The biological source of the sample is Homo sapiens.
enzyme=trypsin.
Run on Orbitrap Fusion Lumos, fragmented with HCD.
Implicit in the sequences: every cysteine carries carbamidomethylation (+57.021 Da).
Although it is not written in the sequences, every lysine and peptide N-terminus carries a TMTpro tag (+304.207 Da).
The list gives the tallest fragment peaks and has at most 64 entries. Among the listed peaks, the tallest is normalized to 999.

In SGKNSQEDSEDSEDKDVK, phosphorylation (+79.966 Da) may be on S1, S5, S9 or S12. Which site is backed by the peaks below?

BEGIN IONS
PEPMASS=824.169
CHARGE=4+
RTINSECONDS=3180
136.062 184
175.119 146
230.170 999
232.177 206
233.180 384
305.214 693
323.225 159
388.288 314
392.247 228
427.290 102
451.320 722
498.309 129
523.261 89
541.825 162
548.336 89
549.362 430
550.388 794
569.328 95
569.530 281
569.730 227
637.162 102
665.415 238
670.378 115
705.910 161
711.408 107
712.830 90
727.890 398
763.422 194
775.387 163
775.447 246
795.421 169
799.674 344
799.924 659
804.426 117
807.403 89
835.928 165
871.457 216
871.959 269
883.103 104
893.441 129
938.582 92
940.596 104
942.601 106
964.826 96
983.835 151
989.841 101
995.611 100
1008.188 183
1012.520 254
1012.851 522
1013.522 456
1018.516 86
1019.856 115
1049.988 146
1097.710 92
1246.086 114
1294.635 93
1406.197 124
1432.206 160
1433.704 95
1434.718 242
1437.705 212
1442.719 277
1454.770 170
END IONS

The modification is on S12: SGKNSQEDSEDS(+79.97)EDKDVK. Compatible with b10 2+ at 835.928 and b11 2+ at 893.441: S12. Not compatible: S9. Take b8 2+ at 727.890, b10 2+ at 835.928 and b8 at 1454.770: this evidence fits S12 and not S5. b1 at 392.247, b8 2+ at 727.890 and b8 at 1454.770 can be explained by S12 but not by S1.

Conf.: confident
Fragment annotation:
451.320  y1
550.388  y2
665.415  y3
1097.710  y4
549.362  y4 2+
392.247  b1
995.611  b4
498.309  b4 2+
541.825  b5 2+
670.378  b7 2+
1454.770  b8
727.890  b8 2+
835.928  b10 2+
893.441  b11 2+
705.910  y7-H3PO4 2+
763.422  y8-H3PO4 2+
871.457  y10-H3PO4 2+
1049.988  b14-H3PO4 2+
799.674  precursor-H3PO4 4+
305.214  whole tag
799.924  precursor-H3PO4 4+ M+1
871.959  y10-H3PO4 2+ M+1